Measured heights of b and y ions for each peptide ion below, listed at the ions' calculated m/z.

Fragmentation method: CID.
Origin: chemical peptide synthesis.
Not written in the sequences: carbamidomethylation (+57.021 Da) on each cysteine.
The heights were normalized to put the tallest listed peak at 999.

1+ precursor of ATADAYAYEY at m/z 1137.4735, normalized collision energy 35
430.193 : 20 = b5,
474.187 : 30 = y3,
545.224 : 10 = y4,
593.257 : 140 = b6,
664.294 : 210 = b7,
708.288 : 90 = y5,
779.325 : 40 = y6,
827.357 : 529 = b8,
894.352 : 30 = y7,
956.400 : 999 = b9,
965.389 : 40 = y8

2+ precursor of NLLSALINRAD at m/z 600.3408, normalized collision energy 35
205.082 : 50 = y2,
228.134 : 80 = b2,
341.218 : 180 = b3,
361.183 : 60 = y3,
428.250 : 80 = b4,
475.226 : 260 = y4,
486.777 : 100 = y9++,
498.303 : 659 = b9++,
499.287 : 360 = b5,
533.822 : 999 = b10++,
543.319 : 140 = y10++,
588.310 : 250 = y5,
612.372 : 90 = b6,
701.394 : 170 = y6,
725.456 : 140 = b7,
772.431 : 150 = y7,
839.499 : 60 = b8,
859.463 : 330 = y8,
972.547 : 180 = y9,
995.600 : 190 = b9,
1066.637 : 30 = b10,
1085.631 : 30 = y10

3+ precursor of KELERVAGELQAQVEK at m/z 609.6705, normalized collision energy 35
258.145 : 30 = b2,
276.155 : 20 = y2,
375.224 : 20 = y3,
408.235 : 20 = y7++,
413.743 : 20 = b7++,
442.253 : 10 = b8++,
503.282 : 20 = y4,
506.775 : 40 = b9++,
563.317 : 50 = b10++,
574.320 : 90 = y5,
627.346 : 40 = b11++,
662.865 : 50 = b12++,
664.370 : 30 = y12++,
702.378 : 80 = y6,
726.894 : 40 = b13++,
728.891 : 40 = y13++,
755.441 : 20 = b6,
776.428 : 110 = b14++,
785.433 : 529 = y14++,
815.462 : 50 = y7,
826.478 : 20 = b7,
840.949 : 250 = b15++,
849.955 : 999 = y15++,
1001.526 : 40 = y9,
1012.542 : 20 = b9,
1125.626 : 10 = b10

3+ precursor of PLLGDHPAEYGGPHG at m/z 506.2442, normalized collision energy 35
211.144 : 90 = b2,
310.151 : 10 = y3,
317.171 : 10 = b6++,
324.228 : 20 = b3,
401.216 : 40 = b8++,
424.194 : 40 = y5,
442.698 : 240 = y9++,
465.738 : 30 = b9++,
496.277 : 20 = b5,
511.228 : 20 = y10++,
547.269 : 10 = b10++,
568.741 : 10 = y11++,
587.257 : 40 = y6,
597.252 : 190 = y12++,
604.291 : 10 = b12++,
633.336 : 120 = b6,
653.794 : 999 = y13++,
710.336 : 210 = y14++,
716.300 : 60 = y7,
787.337 : 20 = y8,
884.390 : 70 = y9

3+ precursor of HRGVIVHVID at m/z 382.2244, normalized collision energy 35
134.045 : 10 = y1,
247.129 : 150 = y2,
331.708 : 10 = b6++,
346.197 : 20 = y3,
348.208 : 50 = y6++,
351.189 : 20 = b3,
397.742 : 40 = y7++,
400.238 : 679 = b7++,
450.257 : 999 = b4,
506.314 : 130 = b9++,
662.410 : 40 = b6

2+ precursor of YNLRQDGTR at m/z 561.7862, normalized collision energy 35
175.119 : 80 = y1,
276.167 : 10 = y2,
278.114 : 70 = b2,
333.188 : 649 = y3,
366.691 : 10 = y6++,
391.198 : 10 = b3,
423.233 : 60 = y7++,
448.215 : 50 = y4,
474.730 : 20 = b8++,
480.254 : 30 = y8++,
547.299 : 80 = b4,
576.274 : 60 = y5,
675.357 : 20 = b5,
790.384 : 999 = b6,
847.406 : 40 = b7,
948.453 : 100 = b8

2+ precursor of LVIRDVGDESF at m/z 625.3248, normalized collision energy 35
213.160 : 80 = b2,
253.118 : 290 = y2,
326.244 : 30 = b3,
382.161 : 60 = y3,
434.748 : 70 = b8++,
482.345 : 140 = b4,
497.188 : 50 = y4,
499.269 : 170 = b9++,
519.249 : 150 = y9++,
542.785 : 999 = b10++,
554.209 : 240 = y5,
568.783 : 90 = y10++,
597.372 : 130 = b5,
653.278 : 60 = y6,
696.440 : 609 = b6,
753.462 : 220 = b7,
768.305 : 70 = y7,
868.489 : 350 = b8,
924.406 : 110 = y8,
997.531 : 769 = b9,
1037.490 : 330 = y9,
1084.563 : 430 = b10,
1136.558 : 10 = y10

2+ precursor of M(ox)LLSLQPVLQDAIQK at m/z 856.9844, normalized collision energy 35
261.127 : 30 = b2,
374.211 : 130 = b3,
388.255 : 10 = y3,
457.769 : 20 = y8++,
459.293 : 20 = y4,
461.243 : 60 = b4,
574.320 : 90 = y5,
670.383 : 10 = y12++,
702.378 : 270 = y6,
726.925 : 50 = y13++,
815.462 : 80 = y7,
898.507 : 30 = b8,
914.531 : 20 = y8,
1011.583 : 999 = y9,
1139.642 : 270 = y10,
1252.726 : 90 = y11,
1254.676 : 20 = b11,
1325.713 : 20 = b12,
1339.758 : 190 = y12,
1438.797 : 30 = b13,
1452.842 : 30 = y13,
1566.856 : 20 = b14